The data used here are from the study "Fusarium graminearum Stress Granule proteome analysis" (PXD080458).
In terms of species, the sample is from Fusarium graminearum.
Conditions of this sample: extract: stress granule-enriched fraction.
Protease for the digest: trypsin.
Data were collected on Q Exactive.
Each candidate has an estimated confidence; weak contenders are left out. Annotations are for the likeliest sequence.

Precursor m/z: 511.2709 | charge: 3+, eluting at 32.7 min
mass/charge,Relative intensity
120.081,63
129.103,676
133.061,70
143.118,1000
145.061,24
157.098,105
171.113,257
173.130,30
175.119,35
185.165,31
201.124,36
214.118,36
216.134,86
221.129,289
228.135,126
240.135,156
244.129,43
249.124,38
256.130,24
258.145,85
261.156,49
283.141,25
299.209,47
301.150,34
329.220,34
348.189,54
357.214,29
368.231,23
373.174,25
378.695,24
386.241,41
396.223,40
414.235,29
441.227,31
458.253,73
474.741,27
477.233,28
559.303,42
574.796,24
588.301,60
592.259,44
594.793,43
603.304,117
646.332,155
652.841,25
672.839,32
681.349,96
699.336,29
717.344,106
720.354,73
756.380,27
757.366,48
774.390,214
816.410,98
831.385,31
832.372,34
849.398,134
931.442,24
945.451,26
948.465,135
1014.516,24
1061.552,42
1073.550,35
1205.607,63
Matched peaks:
| m/z | ion |
|---|---|
| 133.061 | y1 +N |
| 261.156 | y2 +K |
| 348.189 | y3 +S |
| 477.233 | y4 +E |
| 592.259 | y5 +D |
| 720.354 | y6 +K |
| 849.398 | y7 +E |
| 948.465 | y8 +V |
| 474.741 | y8(2+) |
| 1061.552 | y9 +L |
| 574.796 | y10(2+) +S |
| 1205.607 | y11 +G |
| 603.304 | y11(2+) |
| 652.841 | y12(2+) +V |
| 681.349 | y13(2+) +G |
| 171.113 | b2 +GL |
| 228.135 | b3 +G |
| 244.129 | y2-NH3 |
| 831.385 | y7-H2O |
| 832.372 | y7-NH3 |
| 931.442 | y8-NH3 |
| 594.793 | y11-NH3(2+) |
| 672.839 | y13-NH3(2+) |
| 143.118 | a2 |
| 129.103 | int GV-CO |
| 145.061 | int GS |
| 157.098 | int GV |
| 173.130 | int SL-CO |
| 201.124 | int SL |
| 214.118 | int GVG |
| 216.134 | int SK |
| 240.135 | int EK-H2O |
| 258.145 | int EK |
| 301.150 | int GVGS |
| 357.214 | int VEK |
| 373.174 | int EKD |
Candidates, best first: {"GLGVGSLVEKDESKN": "very high, 99%"}
Modified residues: none; Formula: C64H110N18O25; Share of listed intensity explained: 69%; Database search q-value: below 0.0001; Species: Gibberella zeae; Observed mass: 1530.791 Da; Order taken from the database: G1-L2